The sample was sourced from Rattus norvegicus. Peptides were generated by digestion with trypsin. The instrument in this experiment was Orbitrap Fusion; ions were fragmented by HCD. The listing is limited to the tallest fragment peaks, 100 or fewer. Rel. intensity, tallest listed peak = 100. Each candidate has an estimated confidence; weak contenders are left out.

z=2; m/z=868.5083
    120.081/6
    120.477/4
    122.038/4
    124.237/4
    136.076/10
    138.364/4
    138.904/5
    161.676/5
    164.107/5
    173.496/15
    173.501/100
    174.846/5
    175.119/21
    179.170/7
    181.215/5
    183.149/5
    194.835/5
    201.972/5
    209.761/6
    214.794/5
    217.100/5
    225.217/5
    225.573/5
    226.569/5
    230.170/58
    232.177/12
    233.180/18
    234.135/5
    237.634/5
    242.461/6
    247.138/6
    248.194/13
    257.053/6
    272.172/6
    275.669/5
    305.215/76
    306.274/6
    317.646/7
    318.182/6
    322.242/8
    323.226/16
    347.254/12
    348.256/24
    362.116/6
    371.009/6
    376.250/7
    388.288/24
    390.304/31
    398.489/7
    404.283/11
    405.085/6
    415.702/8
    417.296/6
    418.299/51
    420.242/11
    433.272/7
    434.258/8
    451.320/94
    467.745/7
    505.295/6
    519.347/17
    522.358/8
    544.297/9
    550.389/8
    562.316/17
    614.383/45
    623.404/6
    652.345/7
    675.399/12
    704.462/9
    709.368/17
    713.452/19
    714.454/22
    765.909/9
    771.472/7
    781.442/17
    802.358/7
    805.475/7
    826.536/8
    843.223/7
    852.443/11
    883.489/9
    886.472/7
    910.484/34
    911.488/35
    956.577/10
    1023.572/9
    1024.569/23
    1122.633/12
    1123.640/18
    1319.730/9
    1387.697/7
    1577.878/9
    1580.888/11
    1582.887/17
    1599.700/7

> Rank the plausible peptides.
[TMTpro]-LTFDEIVYK[TMTpro]
Match confidence: near certain

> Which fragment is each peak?
120.081 -> immonium F, 136.076 -> immonium Y, 305.215 -> cleaved tag, 390.304 -> a1, 418.299 -> b1, 451.320 -> y1, 519.347 -> b2, 614.383 -> y2, 713.452 -> y3, 781.442 -> b4, 826.536 -> y4, 910.484 -> b5, 911.488 -> b5 M+1, 1023.572 -> b6, 1122.633 -> b7

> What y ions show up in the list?
y1, y2, y3 and y4.

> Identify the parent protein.
RING-type E3 ubiquitin transferase (Dzip3, D4A1V8), residues 1073 to 1081.

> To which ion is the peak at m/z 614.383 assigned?
That's y2 at m/z 614.383, in other words the last 2 residues (YK), charge 1+.